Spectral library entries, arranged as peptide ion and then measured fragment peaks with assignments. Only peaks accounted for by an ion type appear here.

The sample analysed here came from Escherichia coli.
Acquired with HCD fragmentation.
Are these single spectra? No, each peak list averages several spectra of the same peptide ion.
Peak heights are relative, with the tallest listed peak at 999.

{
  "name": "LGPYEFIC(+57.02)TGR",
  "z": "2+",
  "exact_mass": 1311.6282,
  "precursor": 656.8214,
  "mz_values": [1199.55, 1142.53, 1045.48, 882.41, 864.40, 753.37, 606.30, 571.77, 537.23, 493.22, 476.19, 447.19, 390.17, 333.19, 318.14, 293.11, 277.12, 268.17, 265.12, 261.12, 233.13, 232.14, 175.12, 171.11, 158.09, 155.08, 143.12, 136.08, 127.09, 120.08],
  "intensity_values": [151, 100, 610, 981, 104, 999, 522, 235, 83, 466, 94, 92, 242, 134, 137, 99, 60, 72, 110, 348, 869, 91, 310, 109, 90, 350, 90, 456, 249, 320],
  "annotation": ["y10", "y9", "y8", "y7", "y7-H2O", "y6", "y5", "y9²⁺", "internal PYEF", "y4", "y4-NH3", "internal GPYE", "internal PYE", "y3", "internal GPY", "internal YE", "internal EF", "b3", "internal YE-CO", "internal PY", "internal PY-CO", "y2", "y1", "b2", "y1-NH3", "internal GP", "a2", "Y immonium", "internal GP-CO", "F immonium"]
}
Estimated confidence: 99%